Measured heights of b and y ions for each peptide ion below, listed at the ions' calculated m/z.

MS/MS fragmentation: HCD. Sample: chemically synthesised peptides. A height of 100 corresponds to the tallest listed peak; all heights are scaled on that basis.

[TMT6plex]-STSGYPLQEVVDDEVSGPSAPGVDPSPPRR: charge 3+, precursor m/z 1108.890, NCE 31
(175.119, 5) = y1
(263.166, 5) = y4(2+)
(355.209, 100) = y6(2+)
(709.410, 45) = y6
(725.367, 14) = b5
(788.416, 5) = y16(2+)
(852.937, 14) = y17(2+)
(910.450, 14) = y18(2+)
(1077.580, 14) = y10
(1300.651, 5) = y25(2+)
(1390.742, 5) = b11
(1505.769, 9) = b12

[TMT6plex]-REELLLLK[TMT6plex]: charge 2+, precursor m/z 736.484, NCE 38
(376.276, 100) = y1
(386.271, 30) = b1
(435.766, 5) = b5(2+)
(489.360, 33) = y2
(515.314, 9) = b2
(602.444, 25) = y3
(644.357, 25) = b3
(757.441, 10) = b4
(828.612, 15) = y5
(870.525, 13) = b5
(957.655, 11) = y6
(983.609, 13) = b6
(1086.697, 13) = y7
(1096.693, 18) = b7

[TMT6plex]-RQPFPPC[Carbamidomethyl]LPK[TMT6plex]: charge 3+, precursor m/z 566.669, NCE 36
(237.168, 13) = y2(2+)
(257.669, 10) = b2(2+)
(306.195, 6) = b3(2+)
(376.276, 49) = y1
(379.729, 27) = b4(2+)
(386.271, 7) = b1
(422.252, 6) = y5(2+)
(428.256, 32) = b5(2+)
(470.778, 36) = y6(2+)
(473.328, 100) = y2
(476.782, 9) = b6(2+)
(544.312, 4) = y7(2+)
(556.797, 36) = b7(2+)
(586.413, 16) = y3
(611.383, 3) = b3
(613.339, 11) = b8(2+)
(746.443, 12) = y4
(758.451, 23) = b4
(843.496, 31) = y5
(940.549, 19) = y6
(1112.587, 6) = b7
(1225.671, 5) = b8

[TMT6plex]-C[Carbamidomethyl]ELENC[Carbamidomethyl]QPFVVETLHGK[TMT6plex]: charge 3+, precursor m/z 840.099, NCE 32
(285.682, 37) = y3(2+)
(342.224, 7) = y4(2+)
(376.276, 26) = y1
(390.201, 7) = b1
(392.748, 11) = y5(2+)
(433.297, 93) = y2
(457.269, 7) = y6(2+)
(506.803, 11) = y7(2+)
(519.243, 19) = b2
(556.337, 7) = y8(2+)
(570.356, 93) = y3
(632.328, 33) = b3
(678.398, 26) = y10(2+)
(683.440, 30) = y4
(761.370, 48) = b4
(784.488, 33) = y5
(875.413, 37) = b5
(913.530, 44) = y6
(1012.599, 44) = y7
(1035.444, 26) = b6
(1111.667, 15) = y8
(1163.502, 100) = b7
(1258.736, 7) = y9
(1355.788, 26) = y10
(1407.623, 11) = b9
(1506.692, 7) = b10

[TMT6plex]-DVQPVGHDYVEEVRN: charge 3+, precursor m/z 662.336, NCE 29
(133.061, 3) = y1
(289.162, 3) = y2
(345.197, 18) = b1
(388.230, 22) = y3
(444.266, 21) = b2
(481.766, 15) = b7(2+)
(517.273, 9) = y4
(539.280, 64) = b8(2+)
(572.324, 100) = b3
(580.770, 17) = y9(2+)
(609.281, 11) = y10(2+)
(620.812, 19) = b9(2+)
(646.315, 18) = y5
(669.377, 9) = b4
(670.346, 9) = b10(2+)
(707.341, 7) = y12(2+)
(734.867, 6) = b11(2+)
(745.384, 16) = y6
(768.445, 24) = b5
(799.388, 7) = b12(2+)
(825.467, 29) = b6
(908.447, 23) = y7
(1023.474, 25) = y8
(1160.533, 3) = y9
(1217.555, 13) = y10
(1316.623, 2) = y11
(1413.676, 2) = y12

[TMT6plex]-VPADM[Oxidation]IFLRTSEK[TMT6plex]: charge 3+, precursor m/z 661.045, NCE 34
(253.163, 3) = y2(2+)
(329.239, 100) = b1
(376.276, 32) = y1
(425.253, 3) = y5(2+)
(426.291, 2) = b2
(481.795, 5) = y6(2+)
(497.328, 5) = b3
(505.318, 10) = y2
(555.329, 5) = y7(2+)
(592.350, 21) = y3
(611.871, 8) = y8(2+)
(612.355, 46) = b4
(644.868, 2) = b9(2+)
(685.389, 8) = y9(2+)
(693.398, 33) = y4
(695.392, 17) = b10(2+)
(759.391, 13) = b5
(778.421, 2) = y11(2+)
(803.429, 2) = b12(2+)
(826.948, 22) = y12(2+)
(849.499, 2) = y5
(872.475, 8) = b6
(962.583, 2) = y6
(1019.543, 3) = b7
(1109.652, 3) = y7
(1132.627, 2) = b8

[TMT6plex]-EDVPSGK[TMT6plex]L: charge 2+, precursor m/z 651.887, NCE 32
(359.213, 18) = b1
(474.240, 100) = b2
(489.360, 2) = y2
(546.381, 4) = y3
(573.308, 59) = b3
(586.340, 20) = b7(2+)
(633.413, 5) = y4
(670.361, 3) = b4
(730.466, 64) = y5
(757.393, 2) = b5
(814.414, 1) = b6
(829.534, 27) = y6
(944.561, 7) = y7

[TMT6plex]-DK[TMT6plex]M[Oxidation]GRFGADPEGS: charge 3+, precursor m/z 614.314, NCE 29
(106.050, 27) = y1
(163.071, 47) = y2
(345.197, 13) = b1
(351.731, 7) = b2(2+)
(389.167, 100) = y4
(726.887, 73) = b9(2+)
(839.935, 20) = b11(2+)

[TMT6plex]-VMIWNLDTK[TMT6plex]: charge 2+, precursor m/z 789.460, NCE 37
(329.239, 71) = b1
(376.276, 27) = y1
(460.279, 100) = b2
(477.323, 95) = y2
(573.363, 63) = b3
(592.350, 26) = y3
(705.434, 17) = y4
(759.443, 19) = b4
(819.477, 29) = y5
(873.485, 22) = b5
(986.569, 7) = b6
(1005.557, 36) = y6
(1101.596, 23) = b7
(1118.641, 13) = y7
(1202.644, 4) = b8
(1249.681, 18) = y8

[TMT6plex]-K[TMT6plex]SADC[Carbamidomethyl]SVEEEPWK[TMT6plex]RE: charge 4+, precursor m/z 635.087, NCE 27
(148.060, 2) = y1
(294.218, 4) = b1(2+)
(337.734, 2) = b2(2+)
(373.252, 6) = b3(2+)
(430.766, 57) = b4(2+)
(472.779, 100) = y5(2+)
(510.781, 4) = b5(2+)
(537.301, 48) = y6(2+)
(554.297, 7) = b6(2+)
(601.822, 19) = y7(2+)
(603.831, 12) = b7(2+)
(666.343, 2) = y8(2+)
(668.353, 31) = b8(2+)
(715.878, 2) = y9(2+)
(732.874, 39) = b9(2+)
(759.393, 4) = y10(2+)
(797.395, 52) = b10(2+)
(839.409, 19) = y11(2+)
(896.922, 3) = y12(2+)
(975.957, 2) = y14(2+)

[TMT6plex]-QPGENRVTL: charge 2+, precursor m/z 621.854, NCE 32
(233.150, 9) = y2
(332.218, 1) = y3
(358.229, 100) = b1
(443.243, 2) = y8(2+)
(455.282, 2) = b2
(456.248, 23) = b6(2+)
(488.319, 1) = y4
(505.783, 6) = b7(2+)
(512.303, 3) = b3
(556.307, 9) = b8(2+)
(602.362, 24) = y5
(641.346, 22) = b4
(755.389, 2) = b5
(788.426, 2) = y7
(885.479, 71) = y8

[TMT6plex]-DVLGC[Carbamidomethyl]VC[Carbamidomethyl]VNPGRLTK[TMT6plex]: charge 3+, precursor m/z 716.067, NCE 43
(345.197, 100) = b1
(376.276, 38) = y1
(444.266, 44) = b2
(450.795, 9) = y6(2+)
(477.323, 24) = y2
(557.350, 28) = b3
(590.407, 18) = y3
(614.371, 24) = b4
(637.366, 2) = y9(2+)
(766.916, 2) = y11(2+)
(774.402, 32) = b5
(795.426, 6) = y12(2+)
(851.968, 5) = y13(2+)
(873.470, 14) = b6
(900.583, 6) = y6
(1014.626, 4) = y7
(1033.501, 8) = b7
(1113.694, 2) = y8
(1132.569, 2) = b8
(1246.612, 2) = b9
(1273.725, 6) = y9
(1372.793, 2) = y10
(1589.845, 3) = y12

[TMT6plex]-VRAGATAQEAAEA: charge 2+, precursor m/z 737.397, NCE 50
(219.098, 5) = y2
(329.239, 35) = b1
(393.245, 38) = b6(2+)
(428.764, 38) = b7(2+)
(485.340, 14) = b2
(492.793, 100) = b8(2+)
(556.377, 4) = b3
(557.314, 44) = b9(2+)
(592.833, 4) = b10(2+)
(613.398, 6) = b4
(628.351, 3) = b11(2+)
(684.435, 8) = b5
(785.483, 29) = b6
(856.520, 41) = b7
(984.579, 14) = b8
(1113.621, 9) = b9

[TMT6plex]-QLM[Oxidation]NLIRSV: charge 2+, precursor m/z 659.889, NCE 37
(118.086, 6) = y1
(205.118, 21) = y2
(358.229, 100) = b1
(361.219, 16) = y3
(471.313, 51) = b2
(474.303, 10) = y4
(557.834, 54) = b7(2+)
(601.350, 8) = b8(2+)
(618.348, 13) = b3
(701.430, 20) = y6
(732.391, 29) = b4
(845.475, 20) = b5
(848.466, 4) = y7
(958.559, 5) = b6
(961.550, 7) = y8